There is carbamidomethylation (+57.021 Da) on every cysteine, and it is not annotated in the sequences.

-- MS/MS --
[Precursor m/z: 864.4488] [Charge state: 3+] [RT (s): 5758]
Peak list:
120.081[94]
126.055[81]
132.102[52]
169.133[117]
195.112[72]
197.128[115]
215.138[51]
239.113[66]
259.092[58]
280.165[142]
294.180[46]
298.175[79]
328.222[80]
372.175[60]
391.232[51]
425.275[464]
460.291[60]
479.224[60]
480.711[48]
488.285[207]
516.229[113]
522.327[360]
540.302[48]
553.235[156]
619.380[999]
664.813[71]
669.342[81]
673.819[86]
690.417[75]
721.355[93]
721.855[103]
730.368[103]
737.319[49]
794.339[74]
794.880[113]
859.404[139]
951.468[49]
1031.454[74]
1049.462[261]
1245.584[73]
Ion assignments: 132.10 is y1+ +L, 328.22 is y3+ +PV, 425.28 is y4+ +P, 522.33 is y5+ +P, 619.38 is y6+ +P, 690.42 is y7+ +A, 239.11 is b2+ +TH, 553.24 is b6+, 737.32 is b8+ +PS, 794.34 is b9+ +G, 1049.46 is b12+ +PSA, 1245.58 is b14+ +PV, 673.82 is b15++ +T, 730.37 is b16++ +I, 794.88 is b17++ +E, 859.40 is b18++ +E, 951.47 is b20++ +LA, 480.71 is b11-H2O++, 1031.45 is b12-H2O+, 516.23 is b12-H2O++, 664.81 is b15-H2O++, 721.36 is b16-H2O++, 169.13 is int(PV-CO), 195.11 is int(PP), 197.13 is int(PV), 215.14 is int(TI), 259.09 is int(EE), 280.17 is int(PVT-H2O), 294.18 is int(PPV), 298.18 is int(PVT), 372.18 is int(IEE), 391.23 is int(PPPV), 488.29 is int(PPPPV), 540.30 is int(PVTIE), 669.34 is int(PVTIEE), 721.86 is b16-H2O++ isotope
Plausible peptides:
* THAAGDPSGPSAPVTIEELAAPPPPVL	0.99
Mods: none | Chemical formula: C116H183N29O38 | Theoretical neutral mass: 2590.3279 Da | Explained intensity: 94% | Bond coverage: 16 of 26 | Source protein: Alpha-1-B glycoprotein (A1BG, F6VJR6) | Taxon: Equus caballus

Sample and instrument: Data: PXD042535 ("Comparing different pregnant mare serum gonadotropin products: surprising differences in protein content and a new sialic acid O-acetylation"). Sample source (organism): Equus caballus. The study compares the protein composition and the site-specific N-glycosylation of four commercial pregnant mare serum gonadotropin (equine chorionic gonadotropin) products by proteomics. Each product is one run, analysed for protein identification and glycopeptides. Experimental condition: material: pregnant mare serum gonadotropin product; product: company D. The peptides result from digestion with trypsin. The peptides were measured on Q Exactive.